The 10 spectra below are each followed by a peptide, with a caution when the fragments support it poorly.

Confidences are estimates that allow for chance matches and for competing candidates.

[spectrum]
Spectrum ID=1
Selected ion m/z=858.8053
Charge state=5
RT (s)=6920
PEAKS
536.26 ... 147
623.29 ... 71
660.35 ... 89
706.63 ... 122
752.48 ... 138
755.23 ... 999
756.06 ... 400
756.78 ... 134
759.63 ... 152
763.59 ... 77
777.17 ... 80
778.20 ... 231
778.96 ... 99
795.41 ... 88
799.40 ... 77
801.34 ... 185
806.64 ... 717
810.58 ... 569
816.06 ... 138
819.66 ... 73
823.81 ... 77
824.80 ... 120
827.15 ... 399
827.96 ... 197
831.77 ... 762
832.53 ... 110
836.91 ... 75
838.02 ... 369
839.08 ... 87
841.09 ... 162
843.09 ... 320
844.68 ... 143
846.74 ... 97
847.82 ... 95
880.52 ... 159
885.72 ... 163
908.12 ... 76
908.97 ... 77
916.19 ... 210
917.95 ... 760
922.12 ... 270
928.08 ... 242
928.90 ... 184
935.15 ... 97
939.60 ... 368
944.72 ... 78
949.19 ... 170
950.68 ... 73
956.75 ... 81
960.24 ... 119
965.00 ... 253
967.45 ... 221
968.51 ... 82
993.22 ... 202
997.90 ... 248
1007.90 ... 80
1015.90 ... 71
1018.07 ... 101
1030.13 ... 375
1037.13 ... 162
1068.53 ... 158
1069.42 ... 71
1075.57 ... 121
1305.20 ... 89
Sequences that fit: {"(tmt)-YTAAPHPLLSLDPHFSHDGTSSGDSSSGGLTSQESTMER at M+1": "strong, 90%"}
Mods: a TMT 6/10/11-plex tag on the N-terminus
Explained intensity: 18%
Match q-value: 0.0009
Annotation:
  536.26 y4
  623.29 y5
  752.48 y6
  755.23 b12^2
  880.52 y7
  928.08 y27^3
  967.45 y8 or b7
  1018.07 b28^3
  1068.53 y9
  1069.42 y9 iso1

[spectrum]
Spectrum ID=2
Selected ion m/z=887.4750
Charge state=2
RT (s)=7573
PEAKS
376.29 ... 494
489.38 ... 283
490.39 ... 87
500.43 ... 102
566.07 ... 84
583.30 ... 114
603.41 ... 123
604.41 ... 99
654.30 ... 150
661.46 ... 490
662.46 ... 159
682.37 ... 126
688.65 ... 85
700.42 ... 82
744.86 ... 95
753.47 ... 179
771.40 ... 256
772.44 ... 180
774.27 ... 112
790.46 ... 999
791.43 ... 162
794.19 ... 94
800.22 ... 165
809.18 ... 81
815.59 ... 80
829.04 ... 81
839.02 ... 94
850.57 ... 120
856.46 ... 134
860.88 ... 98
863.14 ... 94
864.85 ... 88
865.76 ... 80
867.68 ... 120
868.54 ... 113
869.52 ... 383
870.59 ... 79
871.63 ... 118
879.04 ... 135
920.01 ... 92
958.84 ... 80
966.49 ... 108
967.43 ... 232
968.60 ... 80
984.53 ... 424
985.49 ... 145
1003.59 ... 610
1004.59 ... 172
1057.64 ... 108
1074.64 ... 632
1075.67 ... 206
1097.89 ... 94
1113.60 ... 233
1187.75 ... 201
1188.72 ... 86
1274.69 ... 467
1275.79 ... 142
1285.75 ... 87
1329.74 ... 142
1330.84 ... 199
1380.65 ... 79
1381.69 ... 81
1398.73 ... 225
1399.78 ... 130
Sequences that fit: {"GEVDVSLANVEGDLK(tmt)": "very strong, 99%"}
Mods: a TMT 6/10/11-plex tag on K15
Precursor error: -0.3 ppm
Explained intensity: 67%
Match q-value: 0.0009
Annotation:
  376.29 y1
  489.38 y2
  490.39 y2 iso1
  604.41 y3
  661.46 y4
  662.46 y4 iso1
  682.37 b7-H2O
  700.42 b7
  753.47 b8-H2O
  771.40 b8
  790.46 y5
  791.43 y5 iso1
  966.49 b10-H2O
  967.43 b10-NH3
  968.60 b10-NH3 iso1
  984.53 b10
  985.49 b10 iso1
  1003.59 y7
  1004.59 y7 iso1
  1057.64 y8-NH3
  1074.64 y8
  1075.67 y8 iso1
  1113.60 b11
  1187.75 y9
  1188.72 y9 iso1
  1274.69 y10
  1275.79 y10 iso1
  1285.75 b13
  1380.65 b14-H2O
  1381.69 b14-NH3
  1398.73 b14
  1399.78 b14 iso1

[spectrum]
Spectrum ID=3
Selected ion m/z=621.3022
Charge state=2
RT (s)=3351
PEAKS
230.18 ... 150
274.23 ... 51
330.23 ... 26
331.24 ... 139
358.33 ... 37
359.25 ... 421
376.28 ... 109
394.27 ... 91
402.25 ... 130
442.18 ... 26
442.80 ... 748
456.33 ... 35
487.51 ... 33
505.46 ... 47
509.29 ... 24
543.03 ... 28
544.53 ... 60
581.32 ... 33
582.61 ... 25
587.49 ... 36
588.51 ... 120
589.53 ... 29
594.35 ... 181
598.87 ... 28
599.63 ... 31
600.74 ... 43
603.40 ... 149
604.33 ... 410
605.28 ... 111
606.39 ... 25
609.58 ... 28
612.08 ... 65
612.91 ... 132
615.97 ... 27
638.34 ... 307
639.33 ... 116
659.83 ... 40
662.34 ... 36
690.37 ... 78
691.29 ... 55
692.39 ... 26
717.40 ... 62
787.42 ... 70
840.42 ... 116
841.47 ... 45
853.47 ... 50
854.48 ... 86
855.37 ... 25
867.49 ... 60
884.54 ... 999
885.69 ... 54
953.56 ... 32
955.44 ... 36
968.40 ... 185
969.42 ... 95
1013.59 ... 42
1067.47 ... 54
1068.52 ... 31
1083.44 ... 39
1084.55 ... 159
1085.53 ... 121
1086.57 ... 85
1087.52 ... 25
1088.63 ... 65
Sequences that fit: {"(tmt)-GDSN(deam)SYNVR": "moderate, 75%"}
Annotation:
  274.23 y2
  402.25 b2
  604.33 b4
  605.28 b4 iso1
  638.34 y5
  639.33 y5 iso1
  840.42 y7
  841.47 y7 iso1
  854.48 b6
  855.37 b6 iso1
  955.44 y8
  968.40 b7
  969.42 b7 iso1
  1067.47 b8
  1068.52 b8 iso1

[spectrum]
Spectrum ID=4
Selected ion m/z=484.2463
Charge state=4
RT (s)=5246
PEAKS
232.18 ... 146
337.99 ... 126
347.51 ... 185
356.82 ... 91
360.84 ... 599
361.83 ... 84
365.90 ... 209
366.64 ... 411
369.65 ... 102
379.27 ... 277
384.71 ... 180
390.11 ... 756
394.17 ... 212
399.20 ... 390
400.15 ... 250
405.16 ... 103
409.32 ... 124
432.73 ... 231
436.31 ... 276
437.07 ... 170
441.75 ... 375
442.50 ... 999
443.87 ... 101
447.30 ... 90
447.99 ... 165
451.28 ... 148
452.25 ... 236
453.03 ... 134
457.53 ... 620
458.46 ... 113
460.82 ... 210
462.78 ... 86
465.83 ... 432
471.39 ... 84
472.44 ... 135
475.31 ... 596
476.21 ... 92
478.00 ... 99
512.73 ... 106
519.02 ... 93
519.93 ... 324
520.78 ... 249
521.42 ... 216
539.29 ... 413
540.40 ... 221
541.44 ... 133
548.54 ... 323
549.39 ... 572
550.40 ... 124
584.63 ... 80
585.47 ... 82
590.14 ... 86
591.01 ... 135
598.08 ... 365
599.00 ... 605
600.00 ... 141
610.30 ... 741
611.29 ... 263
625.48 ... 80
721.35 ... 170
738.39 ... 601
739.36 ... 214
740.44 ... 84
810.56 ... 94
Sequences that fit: {"(tmt)-RLW(diox)ADHGVQAC(cam)FGR": "moderate, 80%"}
Annotation:
  232.18 y2
  366.64 b7^3
  379.27 y3
  442.50 b9^3
  447.99 y8^2
  452.25 b5^2
  471.39 a2
  539.29 y4
  549.39 b7^2
  599.00 b8^2
  610.30 y5
  611.29 y5 iso1
  721.35 y6-NH3
  738.39 y6
  739.36 y6 iso1

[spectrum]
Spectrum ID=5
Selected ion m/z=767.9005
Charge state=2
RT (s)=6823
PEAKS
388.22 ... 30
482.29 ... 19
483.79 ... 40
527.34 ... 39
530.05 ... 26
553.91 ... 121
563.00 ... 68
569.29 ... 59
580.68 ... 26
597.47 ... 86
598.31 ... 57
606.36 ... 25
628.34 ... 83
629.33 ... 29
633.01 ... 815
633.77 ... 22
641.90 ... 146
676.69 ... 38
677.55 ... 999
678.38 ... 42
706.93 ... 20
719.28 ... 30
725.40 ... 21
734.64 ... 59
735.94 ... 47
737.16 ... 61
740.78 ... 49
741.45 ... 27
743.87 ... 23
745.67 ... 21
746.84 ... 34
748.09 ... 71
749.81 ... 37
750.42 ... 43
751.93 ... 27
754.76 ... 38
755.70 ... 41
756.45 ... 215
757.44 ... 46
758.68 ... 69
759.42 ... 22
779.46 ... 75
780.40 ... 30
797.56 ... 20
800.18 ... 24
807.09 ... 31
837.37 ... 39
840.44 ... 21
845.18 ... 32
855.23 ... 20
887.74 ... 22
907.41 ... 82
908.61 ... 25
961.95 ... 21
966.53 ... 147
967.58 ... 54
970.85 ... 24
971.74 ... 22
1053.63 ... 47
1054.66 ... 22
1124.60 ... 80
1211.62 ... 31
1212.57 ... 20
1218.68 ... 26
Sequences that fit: {"(tmt)-SPDVQPISASAAY": "very strong, 99%"}
Mods: a TMT 6/10/11-plex tag on the N-terminus
Precursor error: -0.9 ppm
Explained intensity: 23%
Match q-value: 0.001
Specificity: one end was not made by the enzyme
Annotation:
  482.29 y5
  569.29 y6
  628.34 b4
  629.33 b4 iso1
  756.45 b5
  757.44 b5 iso1
  779.46 y8
  780.40 y8 iso1
  907.41 y9
  908.61 y9 iso1
  966.53 b7
  967.58 b7 iso1
  1053.63 b8
  1054.66 b8 iso1
  1124.60 b9
  1211.62 b10
  1212.57 b10 iso1
  1218.68 y12

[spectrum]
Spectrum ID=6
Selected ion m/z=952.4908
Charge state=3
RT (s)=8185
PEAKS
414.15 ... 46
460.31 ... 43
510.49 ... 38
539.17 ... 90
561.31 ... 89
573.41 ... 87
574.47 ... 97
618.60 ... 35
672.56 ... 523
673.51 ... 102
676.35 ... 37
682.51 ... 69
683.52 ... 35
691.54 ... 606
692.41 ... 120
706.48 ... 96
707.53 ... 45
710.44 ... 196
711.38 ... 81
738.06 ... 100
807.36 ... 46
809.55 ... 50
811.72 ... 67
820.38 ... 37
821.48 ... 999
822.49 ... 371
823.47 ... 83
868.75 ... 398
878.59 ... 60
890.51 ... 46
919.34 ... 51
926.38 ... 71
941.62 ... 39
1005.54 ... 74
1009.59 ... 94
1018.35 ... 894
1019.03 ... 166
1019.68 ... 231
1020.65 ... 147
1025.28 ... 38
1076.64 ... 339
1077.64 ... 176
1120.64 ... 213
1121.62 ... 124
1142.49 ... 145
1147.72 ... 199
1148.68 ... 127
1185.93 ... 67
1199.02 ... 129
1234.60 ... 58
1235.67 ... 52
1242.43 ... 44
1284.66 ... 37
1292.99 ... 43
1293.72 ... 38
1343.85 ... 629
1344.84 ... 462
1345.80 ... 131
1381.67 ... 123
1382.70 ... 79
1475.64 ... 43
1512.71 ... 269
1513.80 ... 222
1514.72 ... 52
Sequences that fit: {"(tmt)-IYAEDPSN(deam)NFMPVAGPLVHLSTPR": "strong, 95%"}
Mods: a TMT 6/10/11-plex tag on the N-terminus and deamidation on N8
Precursor error: -0.7 ppm
Explained intensity: 84%
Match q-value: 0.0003
Annotation:
  460.31 y4
  510.49 y9^2
  539.17 y10^2
  573.41 y5
  574.47 y11^2
  672.56 y13^2
  691.54 b10^2
  706.48 b4
  707.53 b4 iso1
  710.44 y6
  711.38 y6 iso1
  738.06 y14^2
  809.55 y7
  811.72 y15^2
  821.48 b5
  822.49 b5 iso1
  868.75 y16^2
  1005.54 b7
  1018.35 y19^2
  1019.68 y9
  1020.65 y9 iso1
  1076.64 y10
  1077.64 y10 iso1
  1120.64 b8
  1121.62 b8 iso1
  1142.49 b19^2
  1147.72 y11
  1148.68 y11 iso1
  1199.02 b20^2
  1234.60 b9
  1235.67 b9 iso1
  1242.43 b21^2
  1292.99 b22^2
  1343.85 y13
  1344.84 y13 iso1
  1381.67 b10
  1382.70 b10 iso1
  1512.71 b11
  1513.80 b11 iso1

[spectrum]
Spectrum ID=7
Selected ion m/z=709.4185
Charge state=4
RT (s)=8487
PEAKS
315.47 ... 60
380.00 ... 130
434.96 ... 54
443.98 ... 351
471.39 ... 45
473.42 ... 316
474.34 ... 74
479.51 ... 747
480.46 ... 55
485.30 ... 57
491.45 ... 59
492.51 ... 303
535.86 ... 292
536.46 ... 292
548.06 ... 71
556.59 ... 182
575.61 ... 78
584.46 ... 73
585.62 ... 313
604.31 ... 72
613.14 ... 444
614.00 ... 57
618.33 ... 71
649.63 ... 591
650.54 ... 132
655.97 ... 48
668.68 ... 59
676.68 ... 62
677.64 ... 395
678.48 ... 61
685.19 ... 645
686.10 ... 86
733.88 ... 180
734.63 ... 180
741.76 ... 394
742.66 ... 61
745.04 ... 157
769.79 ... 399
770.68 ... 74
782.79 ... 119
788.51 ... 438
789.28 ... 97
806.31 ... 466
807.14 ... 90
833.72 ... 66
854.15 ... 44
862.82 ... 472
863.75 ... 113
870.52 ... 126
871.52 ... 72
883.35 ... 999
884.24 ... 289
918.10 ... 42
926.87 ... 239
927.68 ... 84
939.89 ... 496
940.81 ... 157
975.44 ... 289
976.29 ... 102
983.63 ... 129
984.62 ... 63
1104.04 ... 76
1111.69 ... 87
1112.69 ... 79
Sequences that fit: {"(tmt)-LQLN(deam)GNLQLELAQVLAQERPK(tmt)": "moderate, 80%", "(tmt)-LQLNGN(deam)LQLELAQVLAQERPK(tmt)": "very weak, 15%"}
Annotation under the best match:
  380.00 y4^2
  443.98 y5^2
  471.39 b2
  473.42 y2
  474.34 y2 iso1
  479.51 y6^2
  535.86 y7^2
  556.59 b8^2 or a3
  584.46 b3
  585.62 y8^2
  649.63 y9^2
  677.64 b10^2
  685.19 y10^2
  733.88 b11^2
  741.76 y11^2
  769.79 b12^2
  806.31 y12^2
  833.72 b13^2
  862.82 y13^2
  870.52 b6
  871.52 b6 iso1
  883.35 b14^2
  926.87 y14^2
  939.89 b15^2
  975.44 b16^2
  983.63 b7
  984.62 b7 iso1
  1111.69 b8

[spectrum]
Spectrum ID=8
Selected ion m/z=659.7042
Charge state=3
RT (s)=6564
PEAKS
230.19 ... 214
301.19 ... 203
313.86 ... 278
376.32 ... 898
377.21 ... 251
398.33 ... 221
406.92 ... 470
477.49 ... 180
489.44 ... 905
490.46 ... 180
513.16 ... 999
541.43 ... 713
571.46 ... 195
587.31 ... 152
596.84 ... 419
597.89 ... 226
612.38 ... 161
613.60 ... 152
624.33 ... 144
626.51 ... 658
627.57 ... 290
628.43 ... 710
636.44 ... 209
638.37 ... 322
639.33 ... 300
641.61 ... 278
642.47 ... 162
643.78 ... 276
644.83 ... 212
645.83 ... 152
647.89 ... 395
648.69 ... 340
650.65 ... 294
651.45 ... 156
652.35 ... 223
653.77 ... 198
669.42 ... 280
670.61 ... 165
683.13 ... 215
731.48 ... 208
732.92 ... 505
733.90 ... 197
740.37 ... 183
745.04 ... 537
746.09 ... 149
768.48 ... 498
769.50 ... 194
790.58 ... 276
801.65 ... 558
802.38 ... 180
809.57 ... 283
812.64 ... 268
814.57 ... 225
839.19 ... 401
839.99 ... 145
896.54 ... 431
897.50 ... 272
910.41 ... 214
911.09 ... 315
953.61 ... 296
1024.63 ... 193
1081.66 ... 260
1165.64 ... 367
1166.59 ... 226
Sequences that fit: {"(tmt)-APDVGVQGPDWHLK(tmt)": "very strong, 99%"}
Mods: a TMT 6/10/11-plex tag on the N-terminus and a TMT 6/10/11-plex tag on K14
Precursor error: +1.1 ppm
Explained intensity: 55%
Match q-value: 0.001
Specificity: one end was not made by the enzyme
Annotation:
  301.19 b1
  313.86 y3^2
  376.32 y1
  377.21 y1 iso1
  398.33 b2
  406.92 y4^2
  477.49 b8^2
  489.44 y2
  490.46 y2 iso1
  541.43 y7^2
  612.38 b4
  626.51 y3
  627.57 y3 iso1
  653.77 parent-H2O^3
  669.42 b5
  732.92 y11^2
  745.04 b12^2
  768.48 b6
  769.50 b6 iso1
  790.58 y12^2
  801.65 b13^2
  812.64 y4
  839.19 y13^2
  896.54 b7
  897.50 b7 iso1
  953.61 b8
  1024.63 y6
  1081.66 y7
  1165.64 b10
  1166.59 b10 iso1

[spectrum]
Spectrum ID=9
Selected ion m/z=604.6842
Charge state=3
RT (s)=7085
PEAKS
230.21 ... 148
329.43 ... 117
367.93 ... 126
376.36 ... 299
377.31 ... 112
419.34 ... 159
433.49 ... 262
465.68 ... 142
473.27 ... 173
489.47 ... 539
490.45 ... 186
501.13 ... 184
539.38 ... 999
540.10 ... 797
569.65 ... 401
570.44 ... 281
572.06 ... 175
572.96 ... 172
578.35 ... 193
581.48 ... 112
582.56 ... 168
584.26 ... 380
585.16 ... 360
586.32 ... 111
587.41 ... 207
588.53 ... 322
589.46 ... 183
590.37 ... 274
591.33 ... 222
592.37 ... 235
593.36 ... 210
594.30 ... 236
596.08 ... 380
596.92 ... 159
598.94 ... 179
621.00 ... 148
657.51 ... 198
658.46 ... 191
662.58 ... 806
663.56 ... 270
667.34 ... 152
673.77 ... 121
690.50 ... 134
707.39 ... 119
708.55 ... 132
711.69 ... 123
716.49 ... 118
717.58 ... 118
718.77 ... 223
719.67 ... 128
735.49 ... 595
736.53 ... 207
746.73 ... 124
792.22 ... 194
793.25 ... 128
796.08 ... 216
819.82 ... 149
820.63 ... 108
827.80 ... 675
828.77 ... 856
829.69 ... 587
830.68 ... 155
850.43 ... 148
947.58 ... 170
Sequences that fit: {"(tmt)-FK(tmt)MPDMN(deam)IK(tmt)": "very strong, 99%"}
Mods: a TMT 6/10/11-plex tag on the N-terminus, a TMT 6/10/11-plex tag on K2, deamidation on N7 and a TMT 6/10/11-plex tag on K9
Precursor error: +0.8 ppm
Explained intensity: 38%
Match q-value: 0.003
Annotation:
  376.36 y1
  433.49 b3^2
  489.47 y2
  490.45 y2 iso1
  539.38 b5^2
  540.10 y7^2
  587.41 y3-NH3
  596.08 b6-H2O^2
  598.94 parent-H2O^3
  662.58 b7^2
  716.49 b2-H2O
  717.58 b2-NH3
  718.77 y8^2 or b8^2
  735.49 y4
  736.53 y4 iso1
  850.43 y5
  947.58 y6

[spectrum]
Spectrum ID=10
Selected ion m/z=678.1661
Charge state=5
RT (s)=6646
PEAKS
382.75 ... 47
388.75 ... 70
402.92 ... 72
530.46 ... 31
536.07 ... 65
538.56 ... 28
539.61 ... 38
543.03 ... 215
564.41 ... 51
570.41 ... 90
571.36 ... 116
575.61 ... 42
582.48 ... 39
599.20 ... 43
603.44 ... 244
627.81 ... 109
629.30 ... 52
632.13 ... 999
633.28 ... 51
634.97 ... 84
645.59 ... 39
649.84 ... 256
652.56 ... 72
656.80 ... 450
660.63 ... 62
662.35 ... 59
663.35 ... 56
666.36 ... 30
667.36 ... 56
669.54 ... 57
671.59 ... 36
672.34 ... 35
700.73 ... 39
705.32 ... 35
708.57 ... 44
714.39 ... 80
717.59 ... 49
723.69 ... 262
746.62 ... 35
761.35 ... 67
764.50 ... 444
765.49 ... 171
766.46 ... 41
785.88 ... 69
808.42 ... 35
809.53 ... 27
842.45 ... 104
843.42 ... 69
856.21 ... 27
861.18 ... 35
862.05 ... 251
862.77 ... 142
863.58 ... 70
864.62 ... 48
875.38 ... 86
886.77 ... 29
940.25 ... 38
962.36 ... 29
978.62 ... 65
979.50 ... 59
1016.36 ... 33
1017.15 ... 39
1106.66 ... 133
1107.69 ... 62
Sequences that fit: {"(tmt)-LVDENM(ox)VRIIASHQVLNGGIVDIFSDQR at M+3": "weak, 55%", "(tmt)-LVDENMVRIIASH(ox)QVLNGGIVDIFSDQR at M+3": "very weak, 5%"}
Annotation under the best match:
  862.77 b13^2
  978.62 y18^2

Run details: The sample was sourced from Homo sapiens. On-bead tryptic digestion of proximity-labeled proteins, TMT 11-plex labeling, high-pH reversed-phase fractionation into eight fractions; nanoLC C18 50 cm, Orbitrap Fusion with multinotch SPS-MS3 quantitation. Proteolysis: trypsin. Which instrument and fragmentation? Orbitrap Fusion and CID. Fragment masses are of low resolution, good to about 0.5 m/z.